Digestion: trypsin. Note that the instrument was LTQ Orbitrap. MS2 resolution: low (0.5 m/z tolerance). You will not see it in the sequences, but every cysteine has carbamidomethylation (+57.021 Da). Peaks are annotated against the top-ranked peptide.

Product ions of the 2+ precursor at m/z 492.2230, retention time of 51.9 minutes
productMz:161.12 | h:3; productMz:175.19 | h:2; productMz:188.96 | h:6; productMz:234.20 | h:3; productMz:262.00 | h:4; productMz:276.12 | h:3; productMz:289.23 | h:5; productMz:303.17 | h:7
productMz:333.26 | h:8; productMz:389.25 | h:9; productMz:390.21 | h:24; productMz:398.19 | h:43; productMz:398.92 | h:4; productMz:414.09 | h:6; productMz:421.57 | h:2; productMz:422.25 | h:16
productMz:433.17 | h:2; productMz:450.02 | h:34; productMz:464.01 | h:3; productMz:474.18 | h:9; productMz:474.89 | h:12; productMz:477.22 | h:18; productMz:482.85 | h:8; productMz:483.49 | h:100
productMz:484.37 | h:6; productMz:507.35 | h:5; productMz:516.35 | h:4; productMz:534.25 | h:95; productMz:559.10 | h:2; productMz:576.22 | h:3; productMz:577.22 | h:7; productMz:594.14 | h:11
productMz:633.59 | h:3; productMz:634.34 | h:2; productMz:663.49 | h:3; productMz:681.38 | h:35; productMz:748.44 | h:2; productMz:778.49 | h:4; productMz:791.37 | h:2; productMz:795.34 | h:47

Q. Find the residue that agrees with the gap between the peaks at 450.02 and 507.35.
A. The spacing comes out at 57.33. That corresponds to glycine (G), residue mass 57.02.

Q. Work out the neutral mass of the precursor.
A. By the relation M = (m/z − 1.00728) × 2, M is 982.431 Da.

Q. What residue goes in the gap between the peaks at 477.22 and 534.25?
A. A difference of 57.03 is observed; it matches glycine (G), residue mass 57.02.

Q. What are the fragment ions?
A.
- 175.19: y1 +R
- 276.12: y2 +T
- 333.26: y3 +G
- 390.21: y4 +G
- 477.22: y5 +S
- 534.25: y6 +G
- 681.38: y7 +F
- 795.34: y8 +N
- 398.19: y8^2+
- 188.96: b2 +GM
- 303.17: b3 +N
- 450.02: b4 +F
- 507.35: b5 +G
- 594.14: b6 +S
- 516.35: y6-H2O
- 389.25: y8-H2O^2+
- 433.17: b4-NH3
- 576.22: b6-H2O
- 577.22: b6-NH3
- 634.34: b7-NH3
- 791.37: b9-H2O
- 161.12: a2
- 422.25: a4
- 483.49: p-H2O^2+

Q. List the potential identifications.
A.
1. GMNFGSGGTR [high]

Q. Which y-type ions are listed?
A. y1, y2, y3, y4, y5, y6, y7 and y8.

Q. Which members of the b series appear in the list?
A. b2, b3, b4, b5 and b6.

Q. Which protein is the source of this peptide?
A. Uncharacterized protein (TNCV_844401, A0A8X7BKM8), residues 119 to 128.

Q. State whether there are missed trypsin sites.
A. There are none.